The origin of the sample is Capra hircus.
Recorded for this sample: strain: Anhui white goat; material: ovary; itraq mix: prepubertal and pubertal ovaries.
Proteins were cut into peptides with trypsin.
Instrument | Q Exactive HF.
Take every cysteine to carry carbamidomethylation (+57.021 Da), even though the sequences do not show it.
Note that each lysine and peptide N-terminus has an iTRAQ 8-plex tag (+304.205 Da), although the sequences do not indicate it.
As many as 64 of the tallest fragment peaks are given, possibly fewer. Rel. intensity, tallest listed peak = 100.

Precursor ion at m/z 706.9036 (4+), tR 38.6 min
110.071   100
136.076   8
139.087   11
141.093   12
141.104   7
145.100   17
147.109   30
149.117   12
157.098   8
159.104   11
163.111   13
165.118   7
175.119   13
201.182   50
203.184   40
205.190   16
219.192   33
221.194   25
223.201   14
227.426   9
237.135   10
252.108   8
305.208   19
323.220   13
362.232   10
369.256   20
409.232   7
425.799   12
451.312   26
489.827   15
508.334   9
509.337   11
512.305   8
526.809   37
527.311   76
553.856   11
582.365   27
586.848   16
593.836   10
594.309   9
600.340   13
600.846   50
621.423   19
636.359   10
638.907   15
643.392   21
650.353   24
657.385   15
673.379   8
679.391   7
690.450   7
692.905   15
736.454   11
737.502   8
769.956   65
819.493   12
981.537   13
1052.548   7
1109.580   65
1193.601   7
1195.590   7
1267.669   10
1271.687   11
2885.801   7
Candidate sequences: {"KIQQGLFDVHNEAN[Deamidated]GIK": "good"}
PTMs: deamidation on N14
Formula: C105[13C]21H206N33[15N]3O36
Monoisotopic mass: 2823.6011 Da
Error: -5.6 ppm
Share of listed intensity explained: 31%
Cleavages seen: 12 of 16
Organism: Capra hircus
Precursor neutral mass: 2823.585 Da
Fragment ions: 110.071 imm. H; 305.208 intact tag; 369.256 b1²⁺; 425.799 b2²⁺; 451.312 y1; 489.827 b3²⁺; 553.856 b4²⁺; 582.365 b5²⁺; 594.309 y8²⁺; 621.423 y3; 638.907 b6²⁺; 673.379 b12³⁺; 736.454 y4; 737.502 b1; 769.956 b8²⁺; 819.493 b9²⁺